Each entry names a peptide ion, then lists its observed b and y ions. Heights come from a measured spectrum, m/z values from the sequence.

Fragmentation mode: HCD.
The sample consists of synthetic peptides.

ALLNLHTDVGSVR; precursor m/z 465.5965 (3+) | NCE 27
175.119	3	y1
185.128	18	b2
209.624	1	y4(2+)
274.187	1	y2
298.213	1	b3
361.219	1	y3
412.255	1	b4
418.241	8	y4
435.725	22	y8(2+)
439.740	1	b8(2+)
492.267	11	y9(2+)
517.309	9	y5
525.340	1	b5
549.289	28	y10(2+)
561.301	1	b11(2+)
605.831	100	y11(2+)
610.835	1	b12(2+)
632.336	7	y6
662.373	8	y12(2+)
733.384	20	y7
870.443	12	y8
878.473	1	b8
983.527	2	y9
1097.570	1	y10

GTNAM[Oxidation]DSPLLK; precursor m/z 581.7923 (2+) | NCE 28
147.113	66	y1
159.076	23	b2
260.197	41	y2
273.119	24	b3
344.156	24	b4
373.281	7	y3
410.218	11	y7(2+)
445.736	21	y8(2+)
470.334	61	y4
491.192	6	b5
502.758	31	y9(2+)
553.282	7	y10(2+)
557.366	56	y5
606.219	2	b6
672.393	100	y6
693.251	4	b7
819.428	99	y7
890.465	68	y8
903.388	3	b9
1004.508	31	y9
1016.472	5	b10

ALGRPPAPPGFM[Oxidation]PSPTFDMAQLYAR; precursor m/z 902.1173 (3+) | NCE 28
175.119	7	y1
185.128	4	b2
242.150	3	b3
246.156	5	y2
380.727	12	b8(2+)
398.251	24	b4
409.219	11	y3
429.253	2	b9(2+)
457.764	7	b10(2+)
522.303	12	y4
531.298	44	b11(2+)
604.816	52	b12(2+)
650.362	8	y5
653.342	2	b13(2+)
656.821	44	y11(2+)
663.394	89	b7
696.858	13	b14(2+)
700.337	3	y12(2+)
721.399	18	y6
748.864	20	y13(2+)
760.446	10	b8
795.909	2	b16(2+)
822.381	5	y14(2+)
852.440	25	y7
869.443	2	b17(2+)
914.521	20	b10
926.956	2	b18(2+)
967.467	24	y8
972.953	2	y17(2+)
992.476	3	b19(2+)
1021.479	22	y18(2+)
1061.589	34	b11
1114.535	24	y9
1154.050	3	y21(2+)
1208.625	49	b12
1215.583	11	y10
1232.101	2	y22(2+)
1260.612	3	y23(2+)
1312.635	100	y11
1392.709	11	b14
1399.667	8	y12
1496.720	67	y13

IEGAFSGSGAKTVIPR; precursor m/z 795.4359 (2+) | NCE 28
175.119	6	y1
243.134	18	b2
272.172	39	y2
300.155	29	b3
371.193	22	b4
385.256	17	y3
421.266	1	y8(2+)
464.782	2	y9(2+)
484.324	6	y4
493.293	6	y10(2+)
518.261	5	b5
536.809	22	y11(2+)
585.372	18	y5
605.293	2	b6
610.343	41	y12(2+)
645.862	15	y13(2+)
662.314	2	b7
674.373	100	y14(2+)
713.467	14	y6
738.894	44	y15(2+)
749.346	2	b8
784.504	6	y7
806.368	1	b9
841.525	22	y8
877.405	3	b10
928.557	15	y9
985.579	44	y10
1005.500	2	b11
1072.611	59	y11
1106.548	2	b12
1205.616	5	b13
1219.679	31	y12
1290.716	3	y13
1318.700	9	b14
1347.738	15	y14
1476.781	2	y15

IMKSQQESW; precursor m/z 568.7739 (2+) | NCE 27
205.097	91	y1
245.132	17	b2
292.129	80	y2
716.376	19	b6
845.419	46	b7
892.416	100	y7
932.451	48	b8
1023.456	41	y8

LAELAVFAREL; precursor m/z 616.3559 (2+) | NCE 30
132.102	6	y1
185.128	55	b2
314.171	66	b3
417.246	8	y3
427.255	13	b4
488.283	27	y4
498.292	14	b5
635.351	79	y5
734.420	75	y6
805.457	100	y7
918.541	38	y8
971.567	4	b9
1047.583	28	y9
1118.620	11	y10

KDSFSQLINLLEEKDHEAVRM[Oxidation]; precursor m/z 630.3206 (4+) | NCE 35
166.053	11	y1
244.129	13	b2
283.134	3	b5(2+)
322.154	13	y2
331.161	6	b3
347.164	11	b6(2+)
379.684	7	y6(2+)
403.706	14	b7(2+)
421.223	7	y3
458.222	6	y11(3+)
478.230	15	b4
492.260	21	y4
495.917	5	y12(3+)
501.245	16	y8(2+)
517.269	4	b9(2+)
533.931	5	y13(3+)
565.262	15	b5
565.767	26	y9(2+)
571.626	3	y14(3+)
573.811	8	b10(2+)
630.288	61	y10(2+)
633.327	2	b16(3+)
686.830	93	y11(2+)
693.320	93	b6
743.372	41	y12(2+)
758.361	22	y6
797.393	2	y20(3+)
800.393	99	y13(2+)
806.404	100	b7
856.935	20	y14(2+)
873.388	14	y7
913.477	6	y15(2+)
919.488	12	b8
1001.483	5	y8
1033.531	15	b9
1130.526	4	y9
1146.615	3	b10
1259.568	4	y10
1372.653	1	y11

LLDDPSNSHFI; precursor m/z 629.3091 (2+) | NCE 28
132.102	5	y1
227.175	47	b2
342.202	16	b3
401.198	15	y7(2+)
416.229	8	y3
457.229	17	b4
458.712	5	y8(2+)
503.261	8	y4
704.336	5	y6
801.389	100	y7
916.416	25	y8
1031.443	83	y9
1144.527	12	y10